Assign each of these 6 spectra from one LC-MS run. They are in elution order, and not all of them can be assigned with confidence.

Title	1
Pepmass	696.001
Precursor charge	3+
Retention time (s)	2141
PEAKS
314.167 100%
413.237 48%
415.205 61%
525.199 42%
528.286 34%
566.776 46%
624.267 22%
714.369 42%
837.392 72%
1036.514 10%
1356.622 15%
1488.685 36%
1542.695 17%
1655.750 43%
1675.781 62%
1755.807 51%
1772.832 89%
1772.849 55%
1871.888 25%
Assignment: DVVVNANQNPGTYWIHMK (90%)
Modifications: none; Molecular formula: C93H140N26O27S; Calculated mass: 2085.0102 Da
Peak labels:
415.205 → y3
528.286 → y4
714.369 → y5
566.776 → y9++
1488.685 → y12
837.392 → y14++
1772.849 → y15
1871.888 → y16
314.167 → b3
413.237 → b4
1356.622 → y11-H2O
1542.695 → y13-NH3
1655.750 → y14-H2O
1755.807 → y15-NH3

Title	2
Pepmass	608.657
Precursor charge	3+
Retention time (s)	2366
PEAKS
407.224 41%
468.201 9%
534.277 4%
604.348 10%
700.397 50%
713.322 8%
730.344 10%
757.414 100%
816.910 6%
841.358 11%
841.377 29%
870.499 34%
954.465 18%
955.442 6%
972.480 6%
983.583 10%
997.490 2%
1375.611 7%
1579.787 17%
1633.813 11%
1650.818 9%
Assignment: GPT(-18.01)MLSSGQLIGPPVPYK (15%); GPTMLS(-18.01)SGQLIGPPVPYK (10%); GPTMLSS(-18.01)GQLIGPPVPYK (10%)
Peak labels, assuming the first:
407.224 → y3
700.397 → y6
757.414 → y7
870.499 → y8
983.583 → y9
713.322 → b8
841.377 → b9
954.465 → b10

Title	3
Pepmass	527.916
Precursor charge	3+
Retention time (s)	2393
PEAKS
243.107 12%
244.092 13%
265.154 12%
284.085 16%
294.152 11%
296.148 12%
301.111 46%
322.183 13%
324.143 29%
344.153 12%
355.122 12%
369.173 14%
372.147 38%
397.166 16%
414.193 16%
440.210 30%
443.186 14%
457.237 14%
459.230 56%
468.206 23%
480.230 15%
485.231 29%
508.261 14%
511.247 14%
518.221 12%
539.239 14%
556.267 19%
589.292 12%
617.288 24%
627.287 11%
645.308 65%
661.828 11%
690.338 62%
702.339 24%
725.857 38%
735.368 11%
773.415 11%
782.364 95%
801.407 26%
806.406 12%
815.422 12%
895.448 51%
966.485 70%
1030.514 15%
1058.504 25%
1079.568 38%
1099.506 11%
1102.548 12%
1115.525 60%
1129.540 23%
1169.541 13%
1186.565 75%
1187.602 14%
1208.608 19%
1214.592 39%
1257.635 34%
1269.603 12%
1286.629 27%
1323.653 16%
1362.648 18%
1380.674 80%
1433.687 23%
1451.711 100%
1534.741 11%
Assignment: MAGNELAIHWHGVF (90%)
Modifications: none; Molecular formula: C73H104N20O18S; Calculated mass: 1580.7558 Da
Peak labels:
265.154 → y2
459.230 → y4
645.308 → y5
782.364 → y6
895.448 → y7
966.485 → y8
1079.568 → y9
1208.608 → y10
661.828 → y11++
690.338 → y12++
725.857 → y13++
1362.648 → y12-NH3
1433.687 → y13-NH3
243.107 → int AGN
294.152 → int HGV
301.111 → int GNE
322.183 → int AIH
372.147 → int AGNE
414.193 → int GNEL
480.230 → int WHGV
508.261 → int AIHW
518.221 → int HWHG

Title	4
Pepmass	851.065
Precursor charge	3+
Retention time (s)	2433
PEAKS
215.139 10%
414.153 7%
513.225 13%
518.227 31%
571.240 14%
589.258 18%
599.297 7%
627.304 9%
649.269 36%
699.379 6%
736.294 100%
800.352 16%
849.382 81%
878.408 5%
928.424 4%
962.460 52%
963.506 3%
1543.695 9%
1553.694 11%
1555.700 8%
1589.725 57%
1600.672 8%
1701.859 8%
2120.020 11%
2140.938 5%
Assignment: ELSQMQTQISETNVILSMDNNR (90%)
Modifications: none; Molecular formula: C103H175N31O40S2; Calculated mass: 2550.2054 Da
Peak labels:
518.227 → y4
649.269 → y5
736.294 → y6
849.382 → y7
962.460 → y8
589.258 → b5
1589.725 → b14
571.240 → b5-H2O
800.352 → b7-H2O
215.139 → a2

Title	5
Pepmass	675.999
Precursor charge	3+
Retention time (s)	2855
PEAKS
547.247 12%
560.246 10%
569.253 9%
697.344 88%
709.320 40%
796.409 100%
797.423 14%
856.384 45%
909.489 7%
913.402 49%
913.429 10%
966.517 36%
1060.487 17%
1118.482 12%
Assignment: KPDENIVLGFGFYNYLH (90%)
Modifications: none; Molecular formula: C97H136N22O26; Calculated mass: 2024.9996 Da
Peak labels:
709.320 → y5
856.384 → y6
913.429 → y7
1060.487 → y8
697.344 → b6
796.409 → b7
909.489 → b8
966.517 → b9
569.253 → int PDENI

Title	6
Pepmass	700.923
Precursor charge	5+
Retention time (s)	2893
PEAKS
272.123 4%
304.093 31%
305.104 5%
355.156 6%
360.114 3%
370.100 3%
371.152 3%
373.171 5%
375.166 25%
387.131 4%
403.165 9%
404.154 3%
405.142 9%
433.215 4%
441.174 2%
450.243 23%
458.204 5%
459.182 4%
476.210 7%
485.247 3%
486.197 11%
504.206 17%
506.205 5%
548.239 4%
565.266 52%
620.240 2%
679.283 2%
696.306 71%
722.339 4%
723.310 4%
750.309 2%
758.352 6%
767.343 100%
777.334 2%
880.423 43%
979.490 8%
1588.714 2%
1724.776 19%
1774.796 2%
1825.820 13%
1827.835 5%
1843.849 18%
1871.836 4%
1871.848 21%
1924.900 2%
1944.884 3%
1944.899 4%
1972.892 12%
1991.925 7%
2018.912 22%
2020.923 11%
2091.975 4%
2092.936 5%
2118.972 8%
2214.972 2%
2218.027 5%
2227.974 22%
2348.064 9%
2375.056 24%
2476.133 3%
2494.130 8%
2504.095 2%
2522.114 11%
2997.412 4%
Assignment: MGDVTPASDLHHPFHLHGYDFFVIAMDQFR (90%)
Modifications: none; Molecular formula: C161H226N42O43S2; Calculated mass: 3499.6230 Da
Peak labels:
450.243 → y3
565.266 → y4
696.306 → y5
767.343 → y6
880.423 → y7
979.490 → y8
2997.412 → y25
304.093 → b3
403.165 → b4
504.206 → b5
2227.974 → b20
2375.056 → b21
2522.114 → b22
433.215 → y3-NH3
548.239 → y4-NH3
679.283 → y5-NH3
750.309 → y6-NH3
375.166 → y6-H2O++
486.197 → b5-H2O
2504.095 → b22-H2O
476.210 → a5
2494.130 → a22
272.123 → int GDV
371.152 → int PASD
373.171 → int GDVT

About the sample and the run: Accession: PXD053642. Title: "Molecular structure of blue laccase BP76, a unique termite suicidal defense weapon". Sample source (organism): Neocapritermes taracua. The study determines the structure of the native blue laccase BP76 that termite workers store externally for suicidal colony defence. A single LC-MS/MS run of digested purified protein was used to characterise the modification product of a K189–C292 crosslink and to confirm suspected sequence mutations. Protease used: trypsin. Instrument: timsTOF SCP.